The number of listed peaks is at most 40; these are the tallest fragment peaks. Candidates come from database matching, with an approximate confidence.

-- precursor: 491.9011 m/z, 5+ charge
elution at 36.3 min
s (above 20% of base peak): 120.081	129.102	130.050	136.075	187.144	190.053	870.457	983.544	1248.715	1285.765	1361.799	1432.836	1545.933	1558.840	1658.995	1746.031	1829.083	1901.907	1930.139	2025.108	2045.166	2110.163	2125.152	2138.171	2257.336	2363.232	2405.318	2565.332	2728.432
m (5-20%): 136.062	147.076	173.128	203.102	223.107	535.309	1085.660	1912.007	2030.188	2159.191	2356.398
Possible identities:
1) VVKVANVSLLALYKGKKERPRS (90%)
Mods: none
Formula: C111H195N33O29
Theoretical neutral mass: 2454.4798 Da
Mass error: -4.4 ppm
Share of listed intensity explained: 36%
Cleavages seen: 10 of 21
Taxon: Mus musculus
Neutral mass: 2454.469 Da
Residues whose order the peaks leave open: K3-V4, A5-V7, K14-S22
Assignments: 1085.660 [y9] | 1248.715 [y10] | 1361.799 [y11] | 1432.836 [y12] | 1545.933 [y13] | 1658.995 [y14] | 1746.031 [y15] | 2030.188 [y18] | 2257.336 [y20] | 2356.398 [y21] | 136.075 [imm(Y)]

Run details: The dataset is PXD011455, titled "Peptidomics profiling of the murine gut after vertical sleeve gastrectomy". The sample originates from Mus musculus. Sample conditions: extract: 80% acetonitrile supernatant, HLB solid phase extraction, reduced and alkylated peptides. The workflow contained no protease digestion step. The experiment used Q Exactive as its mass spectrometer.